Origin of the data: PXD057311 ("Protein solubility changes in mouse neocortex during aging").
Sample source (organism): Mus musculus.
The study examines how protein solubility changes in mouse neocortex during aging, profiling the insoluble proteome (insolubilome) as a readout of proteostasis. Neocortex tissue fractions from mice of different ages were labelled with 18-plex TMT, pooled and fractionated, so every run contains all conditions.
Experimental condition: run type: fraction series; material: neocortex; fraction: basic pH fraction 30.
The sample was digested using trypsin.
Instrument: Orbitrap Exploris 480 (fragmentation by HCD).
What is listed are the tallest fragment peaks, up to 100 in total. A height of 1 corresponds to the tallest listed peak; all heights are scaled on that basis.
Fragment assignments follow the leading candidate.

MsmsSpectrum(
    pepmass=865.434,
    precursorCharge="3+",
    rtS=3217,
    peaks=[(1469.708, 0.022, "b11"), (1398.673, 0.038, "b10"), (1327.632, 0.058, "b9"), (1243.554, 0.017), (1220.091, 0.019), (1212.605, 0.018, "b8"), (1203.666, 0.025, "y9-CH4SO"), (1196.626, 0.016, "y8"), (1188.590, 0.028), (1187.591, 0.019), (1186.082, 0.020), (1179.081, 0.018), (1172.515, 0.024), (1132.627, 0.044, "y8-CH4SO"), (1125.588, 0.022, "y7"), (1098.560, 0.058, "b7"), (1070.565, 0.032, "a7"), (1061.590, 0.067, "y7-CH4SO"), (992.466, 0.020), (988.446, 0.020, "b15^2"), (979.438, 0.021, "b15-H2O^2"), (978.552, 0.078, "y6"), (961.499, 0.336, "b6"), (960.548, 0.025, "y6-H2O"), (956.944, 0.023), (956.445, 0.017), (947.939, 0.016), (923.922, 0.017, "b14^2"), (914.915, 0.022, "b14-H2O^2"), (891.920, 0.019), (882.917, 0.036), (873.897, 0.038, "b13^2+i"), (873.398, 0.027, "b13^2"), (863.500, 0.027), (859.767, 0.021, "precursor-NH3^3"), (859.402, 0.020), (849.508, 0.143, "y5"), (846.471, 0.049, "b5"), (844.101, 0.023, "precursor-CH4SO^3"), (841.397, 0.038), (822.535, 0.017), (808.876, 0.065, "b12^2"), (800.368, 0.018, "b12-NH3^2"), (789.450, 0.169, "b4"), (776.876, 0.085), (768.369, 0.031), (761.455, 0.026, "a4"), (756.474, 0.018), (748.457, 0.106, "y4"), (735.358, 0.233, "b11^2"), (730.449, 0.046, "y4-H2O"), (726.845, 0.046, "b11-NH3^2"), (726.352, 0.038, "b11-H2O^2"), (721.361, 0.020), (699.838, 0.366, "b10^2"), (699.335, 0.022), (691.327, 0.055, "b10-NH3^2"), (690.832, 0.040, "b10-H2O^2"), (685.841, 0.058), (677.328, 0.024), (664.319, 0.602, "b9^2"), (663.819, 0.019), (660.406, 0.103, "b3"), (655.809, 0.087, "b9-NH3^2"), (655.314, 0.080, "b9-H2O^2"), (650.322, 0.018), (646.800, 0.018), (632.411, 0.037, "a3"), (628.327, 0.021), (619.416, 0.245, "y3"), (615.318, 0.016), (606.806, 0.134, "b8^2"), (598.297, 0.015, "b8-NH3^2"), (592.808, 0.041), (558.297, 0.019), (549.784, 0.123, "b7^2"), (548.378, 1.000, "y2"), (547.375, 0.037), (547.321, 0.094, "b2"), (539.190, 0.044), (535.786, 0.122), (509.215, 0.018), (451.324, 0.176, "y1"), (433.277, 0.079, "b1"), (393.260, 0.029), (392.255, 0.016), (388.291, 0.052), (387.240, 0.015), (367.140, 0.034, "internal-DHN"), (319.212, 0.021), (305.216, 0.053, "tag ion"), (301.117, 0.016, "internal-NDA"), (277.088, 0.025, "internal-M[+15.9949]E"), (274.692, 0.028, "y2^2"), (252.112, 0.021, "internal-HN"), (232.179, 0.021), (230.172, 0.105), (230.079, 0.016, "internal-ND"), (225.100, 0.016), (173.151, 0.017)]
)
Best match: [+304.2071]-QNLEGDHNDAAM[+15.9949]ETEAPK[+304.2071]
Probability: 99%
Mods: a TMTpro tag on the N-terminus, oxidation on M12 and a TMTpro tag on K18
Formula: C95[13C]14H174N26[15N]4O40S
Calculated mass: 2593.2575 Da
Intensity explained: 81%
Bond coverage: 17 of 17
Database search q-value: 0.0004
Source protein: Heat shock 70 kDa protein 4L (Hspa4l, P48722)
Residues whose order the peaks leave open: none